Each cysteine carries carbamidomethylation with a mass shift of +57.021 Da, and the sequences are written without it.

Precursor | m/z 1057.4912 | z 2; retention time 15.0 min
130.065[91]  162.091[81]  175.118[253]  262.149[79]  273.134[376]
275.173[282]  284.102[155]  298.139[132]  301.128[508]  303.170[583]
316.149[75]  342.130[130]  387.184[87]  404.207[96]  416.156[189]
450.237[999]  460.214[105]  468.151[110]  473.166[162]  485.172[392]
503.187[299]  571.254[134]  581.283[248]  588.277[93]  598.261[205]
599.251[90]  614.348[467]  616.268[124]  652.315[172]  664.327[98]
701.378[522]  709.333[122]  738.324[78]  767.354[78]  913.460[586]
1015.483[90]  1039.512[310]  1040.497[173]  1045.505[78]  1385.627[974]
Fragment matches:
y12 1385.627
y8 913.460
y6 701.378
b2 301.128
y5 614.348
b4-H2O 485.172
a2 273.134
b4 503.187
b5-H2O 598.261
b3 416.156
internal-PDEM 473.166
b2-NH3 284.102
internal-DSL-H2O 298.139
internal-PDE 342.130
b5 616.268
y3 404.207
a5 588.277
b5-NH3 599.251
y3-NH3 387.184
internal-DSL 316.149
ID: NWDSLIPDEMPDSPIQEK (0.99)
Formula: C92H140N22O33S; Matched intensity: 58%; Bond coverage: 9 of 17; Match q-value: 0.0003; Neutral mass: 2112.968 Da; Residues the ladder does not order: N1-W2, P7-M10, P11-D12, P14-I15, Q16-K18

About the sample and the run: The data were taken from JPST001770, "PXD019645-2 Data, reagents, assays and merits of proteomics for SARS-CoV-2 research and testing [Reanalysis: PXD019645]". Peptides were generated by digestion with trypsin. Instrument for these spectra: Orbitrap Fusion Lumos.